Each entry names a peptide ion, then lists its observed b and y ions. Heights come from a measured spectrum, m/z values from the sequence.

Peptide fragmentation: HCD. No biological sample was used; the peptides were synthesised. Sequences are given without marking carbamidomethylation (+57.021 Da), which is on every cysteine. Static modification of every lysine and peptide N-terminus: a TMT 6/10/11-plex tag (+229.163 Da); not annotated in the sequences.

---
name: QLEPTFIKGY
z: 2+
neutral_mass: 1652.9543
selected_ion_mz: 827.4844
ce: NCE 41
mzs: [358.229,471.313,596.361,600.355,697.408,708.437,709.445,736.948,798.456,856.513,945.524,957.561,1054.613,1058.608,1183.656,1296.740]
intensities: [100,50,41,78,5,4,17,2,14,13,17,5,32,9,5,5]
annotation: ["b_1","b_2","y_3","b_3","b_4","b_8^2+","y_4","b_9^2+","b_5","y_5","b_6","y_6","y_7","b_7","y_8","y_9"]

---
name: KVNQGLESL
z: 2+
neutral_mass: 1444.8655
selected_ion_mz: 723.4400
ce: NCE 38
mzs: [132.102,219.134,348.177,464.803,493.313,549.855,587.428,614.377,657.893,686.497,800.539,928.598,985.620,1098.703,1227.746]
intensities: [9,13,1,29,100,56,13,73,21,4,6,4,5,3,2]
annotation: ["y_1","y_2","y_3","b_4^2+","b_5^2+","b_6^2+","b_1","b_7^2+","b_8^2+","b_2","b_3","b_4","b_5","b_6","b_7"]

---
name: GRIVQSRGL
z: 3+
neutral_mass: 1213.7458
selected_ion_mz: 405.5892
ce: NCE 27
mzs: [132.102,189.123,222.150,392.256,432.257,435.772,560.315,659.383]
intensities: [17,33,50,33,67,17,100,33]
annotation: ["y_1","y_2","b_2^2+","b_5^2+","y_4","b_6^2+","y_5","y_6"]

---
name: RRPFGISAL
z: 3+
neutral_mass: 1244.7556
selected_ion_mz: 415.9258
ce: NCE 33
mzs: [132.102,203.139,271.690,386.271,393.750,422.261,478.803,522.319,542.372,557.838]
intensities: [75,16,3,1,1,24,25,100,3,63]
annotation: ["y_1","y_2","b_2^2+","b_1","b_4^2+","b_5^2+","b_6^2+","b_7^2+","b_2","b_8^2+"]

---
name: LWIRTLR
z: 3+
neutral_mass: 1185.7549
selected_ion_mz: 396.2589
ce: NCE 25
mzs: [175.119,195.129,273.180,288.203,329.722,343.254,389.251,399.763,422.761,450.287,506.829,529.334,642.418]
intensities: [38,2,3,10,2,30,43,22,15,18,39,100,21]
annotation: ["y_1","y_3^2+","y_4^2+","y_2","y_5^2+","b_1","y_3","b_4^2+","y_6^2+","b_5^2+","b_6^2+","b_2","b_3"]

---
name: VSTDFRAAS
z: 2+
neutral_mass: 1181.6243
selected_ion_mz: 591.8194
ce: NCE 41
mzs: [106.050,177.087,329.239,404.225,416.271,468.261,503.780,517.318,539.298,551.294,632.345,666.321,767.368,779.414,854.400]
intensities: [2,3,18,3,9,12,2,9,1,92,100,3,3,11,14]
annotation: ["y_1","y_2","b_1","y_4","b_2","b_6^2+","b_7^2+","b_3","b_8^2+","y_5","b_4","y_6","y_7","b_5","y_8"]

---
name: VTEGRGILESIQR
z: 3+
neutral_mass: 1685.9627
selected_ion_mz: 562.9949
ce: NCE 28
mzs: [175.119,303.178,329.239,373.214,386.729,415.240,430.286,471.782,503.294,528.324,559.329,564.828,592.845,632.336,636.361,679.873,692.904,745.420,756.933,915.526]
intensities: [18,1,3,2,16,2,2,2,13,3,38,100,19,7,13,6,12,7,22,5]
annotation: ["y_1","y_2","b_1","y_6^2+","b_5^2+","b_6^2+","b_2","b_7^2+","y_4","b_8^2+","b_3","y_10^2+","b_9^2+","y_5","b_10^2+","y_12^2+","b_11^2+","y_6","b_12^2+","y_8"]

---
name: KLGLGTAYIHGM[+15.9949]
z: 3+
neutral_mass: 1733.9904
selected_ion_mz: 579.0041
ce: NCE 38
mzs: [166.053,223.075,294.218,350.760,360.134,379.270,435.812,464.323,473.218,514.847,550.366,587.428,631.897,688.439,1028.687,1099.724,1262.787]
intensities: [5,9,4,3,15,5,4,6,1,37,100,2,72,15,1,4,3]
annotation: ["y_1","y_2","b_1^2+","b_2^2+","y_3","b_3^2+","b_4^2+","b_5^2+","y_4","b_6^2+","b_7^2+","b_1","b_8^2+","b_9^2+","b_6","b_7","b_8"]

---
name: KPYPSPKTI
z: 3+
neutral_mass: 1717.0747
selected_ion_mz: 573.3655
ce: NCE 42
mzs: [132.102,233.150,294.218,342.744,344.234,387.750,424.276,436.276,472.802,516.318,517.808,564.845,587.428,590.407,684.481,687.460,774.492,847.544,871.545,1031.629,1034.608,1131.661]
intensities: [1,4,66,19,8,3,87,6,4,34,1,2,63,15,3,100,27,15,69,7,8,27]
annotation: ["y_1","y_2","b_1^2+","b_2^2+","y_4^2+","y_5^2+","b_3^2+","y_6^2+","b_4^2+","b_5^2+","y_7^2+","b_6^2+","b_1","y_3","b_2","y_4","y_5","b_3","y_6","b_5","y_7","y_8"]

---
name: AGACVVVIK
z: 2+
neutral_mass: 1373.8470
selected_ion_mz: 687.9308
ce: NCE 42
mzs: [301.207,358.229,376.276,429.266,489.360,588.428,589.297,687.497,688.365,787.433,886.502,946.596,999.586,1017.633,1074.654]
intensities: [46,40,100,38,54,37,75,18,61,64,31,3,7,1,4]
annotation: ["b_1","b_2","y_1","b_3","y_2","y_3","b_4","y_4","b_5","b_6","b_7","y_6","b_8","y_7","y_8"]